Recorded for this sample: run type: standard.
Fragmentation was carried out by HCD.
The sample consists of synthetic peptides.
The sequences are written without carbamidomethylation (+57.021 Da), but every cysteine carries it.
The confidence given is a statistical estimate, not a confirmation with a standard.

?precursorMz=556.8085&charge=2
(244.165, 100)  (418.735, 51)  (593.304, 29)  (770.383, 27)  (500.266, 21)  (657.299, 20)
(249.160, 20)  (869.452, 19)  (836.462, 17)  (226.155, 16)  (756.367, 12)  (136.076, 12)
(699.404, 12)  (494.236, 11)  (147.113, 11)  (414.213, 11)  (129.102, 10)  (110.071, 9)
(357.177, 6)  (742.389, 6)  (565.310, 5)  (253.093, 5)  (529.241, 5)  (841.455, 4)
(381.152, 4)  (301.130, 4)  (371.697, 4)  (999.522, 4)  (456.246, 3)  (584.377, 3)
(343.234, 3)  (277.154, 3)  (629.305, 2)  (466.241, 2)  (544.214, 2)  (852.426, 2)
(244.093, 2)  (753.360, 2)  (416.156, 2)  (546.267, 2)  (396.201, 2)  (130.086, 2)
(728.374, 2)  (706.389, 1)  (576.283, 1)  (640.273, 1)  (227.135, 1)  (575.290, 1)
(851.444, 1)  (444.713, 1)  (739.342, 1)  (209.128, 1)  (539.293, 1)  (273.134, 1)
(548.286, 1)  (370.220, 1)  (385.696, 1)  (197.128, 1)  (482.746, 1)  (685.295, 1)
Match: IYHDQLVPK, 99%
Modifications: none
Chemical formula: C52H81N13O14
Error: -0.1 ppm
Intensity explained: 86%
Bonds covered: 8 of 8
Measured neutral mass: 1111.602 Da
Fragment matches: immonium H at 110.071, y1-H2O at 129.102, y1-NH3 at 130.086, immonium Y at 136.076, y1 at 147.113, int VP at 197.128, y2-H2O at 226.155, int DQ at 244.093, y2 at 244.165, a2 at 249.160, int HD at 253.093, int YH-CO at 273.134, b2 at 277.154, int YH at 301.130, y3 at 343.234, int DQL at 357.177, int HDQ at 381.152, b6++ at 385.696, b3-H2O at 396.201, b3 at 414.213, int YHD at 416.156, y7++ at 418.735, int DQLV at 456.246, int HDQL at 494.236, y8++ at 500.266, b4 at 529.241, int YHDQ at 544.214, y5 at 584.377, a5 at 629.305, b5-NH3 at 640.273, b5 at 657.299, y6 at 699.404, a6 at 742.389, b6-NH3 at 753.360, b6 at 770.383, y7 at 836.462, a7 at 841.455, b7-H2O at 851.444, b7-NH3 at 852.426, b7 at 869.452, y8 at 999.522